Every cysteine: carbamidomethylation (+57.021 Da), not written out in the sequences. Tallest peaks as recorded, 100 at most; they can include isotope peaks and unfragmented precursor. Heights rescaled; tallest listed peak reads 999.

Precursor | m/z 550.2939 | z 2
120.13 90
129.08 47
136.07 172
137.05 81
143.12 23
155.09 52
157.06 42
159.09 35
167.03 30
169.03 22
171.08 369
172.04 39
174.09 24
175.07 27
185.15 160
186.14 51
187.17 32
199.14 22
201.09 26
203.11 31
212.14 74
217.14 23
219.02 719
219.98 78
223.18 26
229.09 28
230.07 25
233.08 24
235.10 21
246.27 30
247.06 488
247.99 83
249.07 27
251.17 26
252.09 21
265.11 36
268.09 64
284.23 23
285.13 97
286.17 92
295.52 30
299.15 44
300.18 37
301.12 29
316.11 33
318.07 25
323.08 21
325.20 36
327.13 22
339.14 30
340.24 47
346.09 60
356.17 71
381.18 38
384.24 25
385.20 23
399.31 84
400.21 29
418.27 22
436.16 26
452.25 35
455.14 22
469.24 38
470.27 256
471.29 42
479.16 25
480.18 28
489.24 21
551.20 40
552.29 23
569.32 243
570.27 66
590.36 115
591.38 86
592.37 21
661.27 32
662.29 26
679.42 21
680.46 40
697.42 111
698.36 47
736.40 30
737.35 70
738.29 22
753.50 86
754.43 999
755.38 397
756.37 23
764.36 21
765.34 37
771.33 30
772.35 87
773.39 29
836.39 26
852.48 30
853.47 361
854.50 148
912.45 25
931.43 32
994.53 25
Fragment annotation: 185.15 [y1] | 286.17 [y2] | 399.31 [y3] | 470.27 [y4] | 569.32 [y5] | 285.13 [y5^2] | 697.42 [y6] | 754.43 [y7] | 853.47 [y8] | 247.06 [b2] | 346.09 [b3] | 452.25 [y4-H2O] | 679.42 [y6-H2O] | 736.40 [y7-H2O] | 229.09 [b2-H2O] | 219.02 [a2] | 318.07 [a3] | 400.21 [y3 13C] | 471.29 [y4 13C] | 570.27 [y5 13C] | 698.36 [y6 13C] | 755.38 [y7 13C] | 854.50 [y8 13C]
Ranking:
1. DMVGQVAITR[+10.0083] (secure, 99%)
Monoisotopic mass: 1098.5731 Da
Precursor mass error: +0.1 ppm
Share of listed intensity explained: 57%
Protein's organism: Homo sapiens
Order not fixed by the main ion series: D1-M2

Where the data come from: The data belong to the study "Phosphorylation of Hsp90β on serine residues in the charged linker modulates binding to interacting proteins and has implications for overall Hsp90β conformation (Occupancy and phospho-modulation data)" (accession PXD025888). Sample organism: Homo sapiens. The instrument used was Orbitrap Fusion. MS2 resolution: low (0.5 m/z tolerance).